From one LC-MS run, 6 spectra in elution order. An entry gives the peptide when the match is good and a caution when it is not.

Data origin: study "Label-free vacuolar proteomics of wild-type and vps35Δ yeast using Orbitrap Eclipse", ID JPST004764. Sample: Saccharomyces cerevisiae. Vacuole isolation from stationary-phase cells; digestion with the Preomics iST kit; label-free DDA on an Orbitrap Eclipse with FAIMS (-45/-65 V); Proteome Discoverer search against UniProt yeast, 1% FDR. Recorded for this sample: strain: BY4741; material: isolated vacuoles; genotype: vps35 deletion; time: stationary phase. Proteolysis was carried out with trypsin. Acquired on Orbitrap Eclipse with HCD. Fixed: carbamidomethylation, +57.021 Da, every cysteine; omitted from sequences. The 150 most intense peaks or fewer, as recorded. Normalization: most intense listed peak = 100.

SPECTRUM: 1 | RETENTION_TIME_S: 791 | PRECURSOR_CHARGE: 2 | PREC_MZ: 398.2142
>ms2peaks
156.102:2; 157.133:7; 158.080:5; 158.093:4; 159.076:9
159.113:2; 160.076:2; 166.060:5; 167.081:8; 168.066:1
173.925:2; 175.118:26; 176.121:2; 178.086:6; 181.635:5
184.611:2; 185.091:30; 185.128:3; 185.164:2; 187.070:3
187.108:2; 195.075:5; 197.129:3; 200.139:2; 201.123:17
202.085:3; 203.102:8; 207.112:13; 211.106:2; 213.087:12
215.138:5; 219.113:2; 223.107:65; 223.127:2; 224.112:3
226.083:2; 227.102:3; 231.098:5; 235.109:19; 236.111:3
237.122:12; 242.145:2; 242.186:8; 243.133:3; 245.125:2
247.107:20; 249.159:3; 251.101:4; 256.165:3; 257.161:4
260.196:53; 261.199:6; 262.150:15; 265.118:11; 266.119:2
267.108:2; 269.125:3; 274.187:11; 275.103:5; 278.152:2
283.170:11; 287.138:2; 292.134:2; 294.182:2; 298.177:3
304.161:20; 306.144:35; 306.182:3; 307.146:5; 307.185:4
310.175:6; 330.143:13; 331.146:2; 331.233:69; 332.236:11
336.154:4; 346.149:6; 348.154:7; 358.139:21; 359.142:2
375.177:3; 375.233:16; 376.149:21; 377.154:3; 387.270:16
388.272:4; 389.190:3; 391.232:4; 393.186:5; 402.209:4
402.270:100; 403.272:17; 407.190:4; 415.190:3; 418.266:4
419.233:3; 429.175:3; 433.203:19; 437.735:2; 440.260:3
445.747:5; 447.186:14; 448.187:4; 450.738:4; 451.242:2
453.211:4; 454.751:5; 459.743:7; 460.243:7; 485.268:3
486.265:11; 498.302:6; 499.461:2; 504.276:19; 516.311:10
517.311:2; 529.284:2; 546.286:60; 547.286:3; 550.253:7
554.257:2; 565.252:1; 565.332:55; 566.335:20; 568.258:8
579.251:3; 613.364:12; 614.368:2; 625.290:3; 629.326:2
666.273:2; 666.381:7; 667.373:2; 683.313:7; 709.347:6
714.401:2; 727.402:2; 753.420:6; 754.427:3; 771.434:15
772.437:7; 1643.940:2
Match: ETYAALK [98%]
Protein match: Inactive metallocarboxypeptidase ECM14 (ECM14, P38836)
Residues: 413-419
Assignments: 203.102 -> a(2), 213.087 -> b(2)-H2O, 231.098 -> b(2), 242.186 -> y(2)-H2O, 256.165 -> AAL internal, 260.196 -> y(2), 261.199 -> y(2) isotope, 283.170 -> y(5)^2+, 306.144 -> YAA internal, 307.146 -> YAA internal isotope, 331.233 -> y(3), 332.236 -> y(3) isotope, 336.154 -> TYA internal, 376.149 -> b(3)-H2O, 377.154 -> b(3)-H2O isotope, 402.270 -> y(4), 403.272 -> y(4) isotope, 407.190 -> TYAA internal, 447.186 -> b(4)-H2O, 448.187 -> b(4)-H2O isotope, 565.332 -> y(5), 566.335 -> y(5) isotope, 666.381 -> y(6)

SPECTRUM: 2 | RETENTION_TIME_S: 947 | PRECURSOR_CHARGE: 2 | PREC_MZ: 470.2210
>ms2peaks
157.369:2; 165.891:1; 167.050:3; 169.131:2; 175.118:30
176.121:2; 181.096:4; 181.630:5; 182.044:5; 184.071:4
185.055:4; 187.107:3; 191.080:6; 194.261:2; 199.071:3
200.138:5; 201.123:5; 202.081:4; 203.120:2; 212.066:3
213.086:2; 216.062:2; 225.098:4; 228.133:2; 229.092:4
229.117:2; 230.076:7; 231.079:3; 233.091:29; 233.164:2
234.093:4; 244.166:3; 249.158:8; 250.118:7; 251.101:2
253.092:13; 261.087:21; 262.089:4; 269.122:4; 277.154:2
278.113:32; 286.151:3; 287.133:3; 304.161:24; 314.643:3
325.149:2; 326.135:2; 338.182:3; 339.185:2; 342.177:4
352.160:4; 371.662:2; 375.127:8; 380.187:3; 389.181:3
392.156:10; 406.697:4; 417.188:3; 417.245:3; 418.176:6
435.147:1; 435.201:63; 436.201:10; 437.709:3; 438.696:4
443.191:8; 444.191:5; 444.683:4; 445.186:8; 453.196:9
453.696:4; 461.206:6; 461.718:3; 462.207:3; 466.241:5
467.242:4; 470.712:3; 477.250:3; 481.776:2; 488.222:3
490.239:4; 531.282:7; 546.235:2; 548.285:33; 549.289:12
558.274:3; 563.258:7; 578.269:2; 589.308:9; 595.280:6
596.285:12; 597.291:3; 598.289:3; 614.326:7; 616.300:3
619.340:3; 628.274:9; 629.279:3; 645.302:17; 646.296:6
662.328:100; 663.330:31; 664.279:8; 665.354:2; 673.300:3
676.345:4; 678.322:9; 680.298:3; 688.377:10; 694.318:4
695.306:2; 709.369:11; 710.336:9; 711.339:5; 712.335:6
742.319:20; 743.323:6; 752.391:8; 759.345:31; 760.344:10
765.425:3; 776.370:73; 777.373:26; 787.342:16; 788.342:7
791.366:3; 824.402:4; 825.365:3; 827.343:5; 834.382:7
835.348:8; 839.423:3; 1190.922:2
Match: YNNLMER [99%]
Protein match: Vacuolar transporter chaperone complex subunit 2 (VTC2, P43585)
Residues: 72-78
Assignments: 175.118 -> y(1), 176.121 -> y(1) isotope, 200.138 -> NL-CO internal, 228.133 -> NL internal, 229.092 -> NN internal, 250.118 -> a(2), 261.087 -> b(2)-NH3, 262.089 -> b(2)-NH3 isotope, 278.113 -> b(2), 286.151 -> y(2)-H2O, 287.133 -> y(2)-NH3, 304.161 -> y(2), 342.177 -> NNL internal, 375.127 -> b(3)-NH3, 392.156 -> b(3), 417.188 -> y(3)-H2O, 418.176 -> y(3)-NH3, 435.201 -> y(3), 436.201 -> y(3) isotope, 548.285 -> y(4), 549.289 -> y(4) isotope, 645.302 -> y(5)-NH3, 662.328 -> y(5), 663.330 -> y(5) isotope, 759.345 -> y(6)-NH3, 760.344 -> y(6)-NH3 isotope, 776.370 -> y(6), 777.373 -> y(6) isotope
Probably mixed in: DHVVWER (2+, m/z 470.73): 253.092 -> b(2), 352.160 -> b(3), 490.239 -> y(3), 589.308 -> y(4), 688.377 -> y(5)

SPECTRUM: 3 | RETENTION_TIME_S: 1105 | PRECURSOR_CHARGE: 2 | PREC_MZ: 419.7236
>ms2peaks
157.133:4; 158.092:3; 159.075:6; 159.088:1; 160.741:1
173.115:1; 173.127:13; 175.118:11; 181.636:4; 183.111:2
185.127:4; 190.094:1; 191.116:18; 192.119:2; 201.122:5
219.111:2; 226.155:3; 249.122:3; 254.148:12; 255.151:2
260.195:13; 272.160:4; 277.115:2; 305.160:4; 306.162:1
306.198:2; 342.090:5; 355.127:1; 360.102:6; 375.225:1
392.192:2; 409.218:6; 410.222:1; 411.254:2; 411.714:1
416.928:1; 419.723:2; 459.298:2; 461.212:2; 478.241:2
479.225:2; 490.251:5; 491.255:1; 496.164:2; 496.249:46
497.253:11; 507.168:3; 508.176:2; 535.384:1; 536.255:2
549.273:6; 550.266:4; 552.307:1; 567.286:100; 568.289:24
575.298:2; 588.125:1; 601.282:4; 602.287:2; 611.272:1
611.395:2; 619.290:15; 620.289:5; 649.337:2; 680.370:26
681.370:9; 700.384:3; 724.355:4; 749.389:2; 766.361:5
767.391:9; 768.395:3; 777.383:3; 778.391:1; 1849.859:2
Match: ASIASSFR [99%]
Protein match: Sphingolipid long chain base-responsive protein LSP1 (LSP1, Q12230)
Residues: 36-43
Assignments: 157.133 -> IA-CO internal, 158.092 -> y(1)-NH3, 159.075 -> b(2), 173.127 -> SI-CO internal, 175.118 -> y(1), 183.111 -> SI-H2O internal, 185.127 -> IA internal, 201.122 -> SI internal, 254.148 -> b(3)-H2O, 255.151 -> b(3)-H2O isotope, 272.160 -> b(3), 305.160 -> y(2)-NH3, 306.162 -> y(2)-NH3 isotope, 392.192 -> y(3)-NH3, 409.218 -> y(3), 410.222 -> y(3) isotope, 419.723 -> parent^2+, 478.241 -> y(4)-H2O, 479.225 -> y(4)-NH3, 496.249 -> y(4), 497.253 -> y(4) isotope, 549.273 -> y(5)-H2O, 550.266 -> y(5)-NH3, 567.286 -> y(5), 568.289 -> y(5) isotope, 680.370 -> y(6), 681.370 -> y(6) isotope, 749.389 -> y(7)-H2O
Probably mixed in: AFEDDIK (2+, m/z 419.20): 219.111 -> b(2), 260.195 -> y(2), 375.225 -> y(3), 490.251 -> y(4), 619.290 -> y(5), 766.361 -> y(6)

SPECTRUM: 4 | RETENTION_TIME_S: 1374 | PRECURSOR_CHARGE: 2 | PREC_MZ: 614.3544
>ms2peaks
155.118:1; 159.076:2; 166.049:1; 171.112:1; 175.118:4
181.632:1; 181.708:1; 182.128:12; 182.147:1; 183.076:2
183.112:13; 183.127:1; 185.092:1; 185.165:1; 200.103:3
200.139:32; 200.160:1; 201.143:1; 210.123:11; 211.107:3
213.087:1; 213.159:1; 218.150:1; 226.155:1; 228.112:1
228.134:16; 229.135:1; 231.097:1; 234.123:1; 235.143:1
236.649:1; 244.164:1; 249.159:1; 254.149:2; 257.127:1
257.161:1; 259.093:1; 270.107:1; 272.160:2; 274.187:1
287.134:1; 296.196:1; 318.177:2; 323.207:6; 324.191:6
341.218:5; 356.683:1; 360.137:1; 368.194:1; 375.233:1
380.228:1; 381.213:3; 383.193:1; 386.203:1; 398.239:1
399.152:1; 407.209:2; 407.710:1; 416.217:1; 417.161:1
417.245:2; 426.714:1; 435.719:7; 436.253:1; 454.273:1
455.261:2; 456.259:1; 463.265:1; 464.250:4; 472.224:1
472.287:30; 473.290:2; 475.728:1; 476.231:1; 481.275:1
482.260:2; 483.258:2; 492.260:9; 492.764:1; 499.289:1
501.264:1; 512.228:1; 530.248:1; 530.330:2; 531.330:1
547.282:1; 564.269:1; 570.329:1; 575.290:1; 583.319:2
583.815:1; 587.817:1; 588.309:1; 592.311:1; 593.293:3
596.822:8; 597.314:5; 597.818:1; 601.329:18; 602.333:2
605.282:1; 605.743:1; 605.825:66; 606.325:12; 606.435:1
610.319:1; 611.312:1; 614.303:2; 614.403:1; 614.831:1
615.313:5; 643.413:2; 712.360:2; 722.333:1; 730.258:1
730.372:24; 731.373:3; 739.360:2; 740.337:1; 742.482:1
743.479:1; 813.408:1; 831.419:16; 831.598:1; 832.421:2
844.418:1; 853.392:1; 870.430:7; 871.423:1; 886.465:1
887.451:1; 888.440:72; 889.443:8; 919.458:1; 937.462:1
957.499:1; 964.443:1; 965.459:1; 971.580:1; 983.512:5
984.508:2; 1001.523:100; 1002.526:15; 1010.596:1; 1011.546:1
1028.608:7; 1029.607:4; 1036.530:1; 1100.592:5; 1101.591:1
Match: AQGTQVIIVGNK [45%] / AQGTQVILVGNK [45%]
The I/L forms fit the peaks equally well.
Assignments for the leading candidate: 183.076 -> b(2)-NH3, 200.103 -> b(2), 257.127 -> b(3), 318.177 -> y(3), 417.245 -> y(4), 530.330 -> y(5), 531.330 -> y(5) isotope, 570.329 -> y(11)-NH3^2+, 643.413 -> y(6), 742.482 -> y(7), 743.479 -> y(7) isotope, 971.580 -> y(9), 1010.596 -> y(10)-H2O, 1028.608 -> y(10), 1029.607 -> y(10) isotope

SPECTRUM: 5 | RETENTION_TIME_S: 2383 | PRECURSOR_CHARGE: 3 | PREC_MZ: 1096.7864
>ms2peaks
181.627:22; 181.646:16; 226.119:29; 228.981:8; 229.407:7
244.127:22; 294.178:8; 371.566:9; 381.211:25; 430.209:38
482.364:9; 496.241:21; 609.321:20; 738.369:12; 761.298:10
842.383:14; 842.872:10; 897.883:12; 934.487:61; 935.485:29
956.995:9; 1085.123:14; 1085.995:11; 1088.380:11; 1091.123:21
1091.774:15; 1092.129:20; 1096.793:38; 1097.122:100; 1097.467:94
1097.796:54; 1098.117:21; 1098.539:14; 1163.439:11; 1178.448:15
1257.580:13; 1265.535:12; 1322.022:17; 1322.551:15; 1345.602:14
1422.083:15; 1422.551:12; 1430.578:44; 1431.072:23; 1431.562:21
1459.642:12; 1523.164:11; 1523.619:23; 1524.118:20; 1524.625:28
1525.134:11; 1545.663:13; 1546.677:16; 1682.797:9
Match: DKWSEDENDTEEQHSNSCYPVEIDSFK [90%]
Protein match: Protein SLM4 (SLM4, P38247)
Residues: 78-104
Assignments: 226.119 -> b(2)-H2O, 244.127 -> b(2), 294.178 -> y(2), 381.211 -> y(3), 430.209 -> b(3), 496.241 -> y(4), 609.321 -> y(5), 738.369 -> y(6), 761.298 -> b(6), 934.487 -> y(8), 935.485 -> y(8) isotope, 1091.123 -> parent-NH3^3+, 1257.580 -> y(10), 1322.022 -> y(22)^2+, 1545.663 -> y(13), 1546.677 -> y(13) isotope

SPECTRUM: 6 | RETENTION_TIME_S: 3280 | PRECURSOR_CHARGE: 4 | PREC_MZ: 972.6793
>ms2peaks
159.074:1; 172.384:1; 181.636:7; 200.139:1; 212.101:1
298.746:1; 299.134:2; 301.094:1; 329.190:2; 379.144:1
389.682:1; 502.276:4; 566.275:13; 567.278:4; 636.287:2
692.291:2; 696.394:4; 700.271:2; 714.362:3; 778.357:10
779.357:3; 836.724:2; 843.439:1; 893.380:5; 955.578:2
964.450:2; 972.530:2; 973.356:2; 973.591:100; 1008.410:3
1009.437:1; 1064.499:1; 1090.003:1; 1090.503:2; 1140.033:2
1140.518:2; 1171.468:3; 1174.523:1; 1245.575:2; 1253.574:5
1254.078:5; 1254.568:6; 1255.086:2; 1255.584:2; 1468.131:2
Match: ASCAFYPHGLGHMLGLDVHDVGGNPNYDDPDPM(ox)FR [90%]
Protein match: Uncharacterized peptidase YFR006W (YFR006W, P43590)
Residues: 401-435
Assignments: 159.074 -> b(2), 212.101 -> NP internal, 301.094 -> b(3)-H2O, 379.144 -> CAF internal, 389.682 -> y(6)^2+, 502.276 -> y(4)-CH4SO, 566.275 -> y(4), 567.278 -> y(4) isotope, 700.271 -> b(6), 714.362 -> y(6)-CH4SO, 778.357 -> y(6), 779.357 -> y(6) isotope, 893.380 -> y(7), 1008.410 -> y(8), 1090.003 -> b(20)^2+, 1090.503 -> b(20)^2+ isotope, 1140.518 -> b(32)^3+, 1171.468 -> y(9), 1253.574 -> b(24)^2+, 1254.078 -> b(24)^2+ isotope